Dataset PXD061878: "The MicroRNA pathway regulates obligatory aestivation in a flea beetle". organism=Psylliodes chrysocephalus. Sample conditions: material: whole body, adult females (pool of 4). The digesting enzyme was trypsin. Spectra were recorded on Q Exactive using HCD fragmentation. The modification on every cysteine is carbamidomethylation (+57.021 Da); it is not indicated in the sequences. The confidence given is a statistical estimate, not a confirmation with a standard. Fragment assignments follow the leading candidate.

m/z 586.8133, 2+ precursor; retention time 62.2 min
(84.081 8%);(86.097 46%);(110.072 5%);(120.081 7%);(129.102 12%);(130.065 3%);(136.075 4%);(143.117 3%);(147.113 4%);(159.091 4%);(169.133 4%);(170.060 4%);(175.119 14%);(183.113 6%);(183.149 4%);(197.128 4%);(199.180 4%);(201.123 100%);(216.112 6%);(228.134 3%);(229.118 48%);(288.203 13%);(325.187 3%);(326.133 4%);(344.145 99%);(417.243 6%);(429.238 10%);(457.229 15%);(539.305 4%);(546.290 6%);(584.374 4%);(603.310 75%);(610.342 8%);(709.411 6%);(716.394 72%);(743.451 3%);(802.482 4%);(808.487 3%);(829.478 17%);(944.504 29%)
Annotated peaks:
- 175.119: y1
- 288.203: y2
- 417.243: y3
- 546.290: y4
- 603.310: y5
- 716.394: y6
- 829.478: y7
- 944.504: y8
- 229.118: b2
- 344.145: b3
- 457.229: b4
- 326.133: b3-H2O
- 201.123: a2
- 86.097: imm(L/I)
Match: DLDIIGEELR
Estimated confidence: very strong, 99%
Runners-up: none found
Formula: C50H85N13O19
Monoisotopic mass: 1171.6085 Da
Precursor error: +3.0 ppm
Explained intensity: 81%
Bond coverage: 8 of 9
Protein: Obg-like ATPase 1 (PSYICH_LOCUS1625, A0A9P0G7E7)
Protein's organism: Psylliodes chrysocephalus
Precursor neutral mass: 1171.612 Da